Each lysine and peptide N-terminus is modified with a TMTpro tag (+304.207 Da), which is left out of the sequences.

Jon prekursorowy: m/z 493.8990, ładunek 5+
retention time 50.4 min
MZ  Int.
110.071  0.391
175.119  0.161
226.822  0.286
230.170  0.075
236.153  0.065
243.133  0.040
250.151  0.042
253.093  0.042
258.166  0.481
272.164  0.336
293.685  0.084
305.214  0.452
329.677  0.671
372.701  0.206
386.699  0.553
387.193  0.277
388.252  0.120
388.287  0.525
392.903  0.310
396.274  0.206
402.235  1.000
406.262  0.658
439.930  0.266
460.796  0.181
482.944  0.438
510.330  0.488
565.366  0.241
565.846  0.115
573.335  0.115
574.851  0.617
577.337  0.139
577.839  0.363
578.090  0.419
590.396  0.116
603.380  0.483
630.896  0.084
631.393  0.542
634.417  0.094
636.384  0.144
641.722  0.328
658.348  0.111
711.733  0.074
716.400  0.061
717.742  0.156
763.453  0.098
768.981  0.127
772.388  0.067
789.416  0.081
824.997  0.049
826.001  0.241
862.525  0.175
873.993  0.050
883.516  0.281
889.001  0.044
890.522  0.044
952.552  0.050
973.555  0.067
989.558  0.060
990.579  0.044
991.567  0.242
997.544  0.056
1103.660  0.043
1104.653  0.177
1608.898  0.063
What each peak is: y(1) = 175.119, y(4)(2+) = 396.274, y(5)(2+) = 460.796, y(6)(2+) = 510.330, y(7)(2+) = 574.851, y(8)(2+) = 631.393, y(9)(3+) = 565.366, y(10)(3+) = 603.380, y(11)(3+) = 641.722, b(1) = 406.262, b(2)(2+) = 272.164, b(3) = 658.348, b(3)(2+) = 329.677, b(4) = 772.388, b(4)(2+) = 386.699, b(5)(3+) = 402.235, b(6)(3+) = 439.930, b(7)(3+) = 482.944, y(2)-NH3 = 590.396, y(7)-H2O(2+) = 565.846, LQ[Deamidated] internal = 243.133, HD internal = 253.093, Imm-H = 110.071, whole tag = 305.214
Peptide call: THDNKLQ[Deamidated]VEAIKR (90%) or THDN[Deamidated]KLQVEAIKR (5%)
Same sequence; the site is what is uncertain.
PTMs: deamidation on Q7
Precursor mass error: +0.1 ppm
Bond coverage: 10 of 12
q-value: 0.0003
Precursor neutral mass: 2464.459 Da
Residues the ladder does not order: A10-K12

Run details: Digestion of the proteins employed trypsin. Instrument: Orbitrap Fusion Lumos.